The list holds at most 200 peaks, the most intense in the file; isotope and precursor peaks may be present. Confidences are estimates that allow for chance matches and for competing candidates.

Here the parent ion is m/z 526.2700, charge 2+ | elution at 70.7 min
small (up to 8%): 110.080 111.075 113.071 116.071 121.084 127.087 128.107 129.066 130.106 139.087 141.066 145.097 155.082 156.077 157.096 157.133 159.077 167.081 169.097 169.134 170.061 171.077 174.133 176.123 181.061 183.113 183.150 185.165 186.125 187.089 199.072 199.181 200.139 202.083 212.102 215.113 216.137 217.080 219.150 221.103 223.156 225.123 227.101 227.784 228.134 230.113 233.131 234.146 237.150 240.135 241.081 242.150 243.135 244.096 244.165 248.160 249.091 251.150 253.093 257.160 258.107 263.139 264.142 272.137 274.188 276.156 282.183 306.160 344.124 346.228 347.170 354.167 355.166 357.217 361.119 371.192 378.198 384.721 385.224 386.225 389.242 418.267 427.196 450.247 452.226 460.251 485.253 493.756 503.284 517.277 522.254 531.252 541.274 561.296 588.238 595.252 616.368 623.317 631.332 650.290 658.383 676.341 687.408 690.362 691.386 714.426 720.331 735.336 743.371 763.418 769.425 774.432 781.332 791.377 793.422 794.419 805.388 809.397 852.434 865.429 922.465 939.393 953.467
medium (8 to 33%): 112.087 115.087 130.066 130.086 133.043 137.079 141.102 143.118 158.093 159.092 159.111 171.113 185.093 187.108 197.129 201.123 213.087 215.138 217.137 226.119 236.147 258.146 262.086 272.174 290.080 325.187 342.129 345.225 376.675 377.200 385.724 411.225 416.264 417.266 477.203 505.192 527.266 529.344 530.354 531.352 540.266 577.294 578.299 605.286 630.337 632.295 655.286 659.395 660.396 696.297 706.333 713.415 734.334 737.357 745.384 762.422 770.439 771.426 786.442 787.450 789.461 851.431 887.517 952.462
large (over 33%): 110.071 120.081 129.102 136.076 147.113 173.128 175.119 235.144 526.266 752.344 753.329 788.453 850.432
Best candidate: VSIPDEYTK
Confidence: 0.99
Theoretical neutral mass: 1050.5233 Da
Matched intensity: 26%
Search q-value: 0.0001
Source protein: DNA helicase B (Helb, Q6NVF4)
Location: 60-68
Species: Mus musculus
Precursor neutral mass: 1050.525 Da
Order not fixed by the main ion series: none
Fragment matches:
129.10: y1-H2O
130.09: y1-NH3
130.11: y1-H2O M+1
136.08: imm. Y
137.08: imm. Y M+1
147.11: y1
159.11: a2
169.10: b2-H2O
187.11: b2
248.16: y2
282.18: b3-H2O
342.13: internal PDE
376.68: y6++
411.23: y3
505.19: internal PDEY
522.25: y4-H2O
526.27: parent++
540.27: y4
541.27: y4 M+1
655.29: y5
734.33: y6-H2O
735.34: y6-H2O M+1
752.34: y6
865.43: y7
952.46: y8
953.47: y8 M+1
Looks chimeric with: YVQELAAVR/2 at m/z 524.79, with y1 175.12, b2 263.14, y2 274.19, y3 345.23, y4 416.26, y5 529.34, y6 658.38, y7 786.44

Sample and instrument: In terms of species, the sample is from Mus musculus. The peptides come from proteins digested with trypsin. Acquired on Orbitrap Exploris 480 with HCD.